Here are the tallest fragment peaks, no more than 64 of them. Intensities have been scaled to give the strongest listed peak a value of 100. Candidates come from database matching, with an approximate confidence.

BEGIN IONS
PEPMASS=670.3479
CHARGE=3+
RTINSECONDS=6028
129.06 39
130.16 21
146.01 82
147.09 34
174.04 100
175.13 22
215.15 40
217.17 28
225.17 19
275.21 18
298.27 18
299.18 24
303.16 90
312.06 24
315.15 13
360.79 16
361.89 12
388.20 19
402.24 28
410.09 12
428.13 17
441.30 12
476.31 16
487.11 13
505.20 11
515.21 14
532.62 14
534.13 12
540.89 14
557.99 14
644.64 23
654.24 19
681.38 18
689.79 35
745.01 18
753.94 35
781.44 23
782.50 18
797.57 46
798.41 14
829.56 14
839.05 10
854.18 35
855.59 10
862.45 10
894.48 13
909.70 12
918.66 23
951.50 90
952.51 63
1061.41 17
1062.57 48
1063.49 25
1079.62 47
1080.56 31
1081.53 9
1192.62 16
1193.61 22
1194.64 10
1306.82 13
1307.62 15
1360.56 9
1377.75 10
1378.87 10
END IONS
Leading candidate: [Acetyl]-MELSEANLQGLTEYLKK
Assignment confidence: 99%
Next best: nothing close
Modified residues: acetylation on the N-terminus
Theoretical neutral mass: 2008.0187 Da
Intensity explained: 63%
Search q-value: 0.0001
Protein match: Exportin-2 (cse1l.S, A0A1L8ELC5)
Location: 1-17
Protein's organism: Xenopus laevis
Order not fixed by the main ion series: T12-L15
Assigned peaks:
b1 174.04
b2 303.16
y8 951.50
a1 146.01
y8 isotope 952.51
y9-NH3 1062.57
y9 1079.62
y14^2+ 797.57
y1-H2O 129.06
y15^2+ 854.18
y12^2+ 689.79
y13^2+ 753.94
y1 147.09
y9 isotope 1080.56
y9-NH3 isotope 1063.49
y6 781.44
y16^2+ 918.66
y3 or a3 388.20
y11^2+ 654.24
y13-H2O^2+ 745.01
y2 275.21
y10 1192.62
y9^3+ 360.79
y8^2+ 476.31
y11 1306.82
y7 894.48
y12 1377.75
y12 isotope 1378.87

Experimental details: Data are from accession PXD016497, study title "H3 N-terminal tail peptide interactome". organism=Xenopus laevis. Conditions of this sample: material: egg extract; extract: biotinylated H3.3 N-terminal tail peptide pull-down, streptavidin beads. Digestion: trypsin. Mass spectrometer: Orbitrap Fusion. Fragmentation method: HCD. Low-resolution MS/MS; allow 0.5 m/z on fragment masses.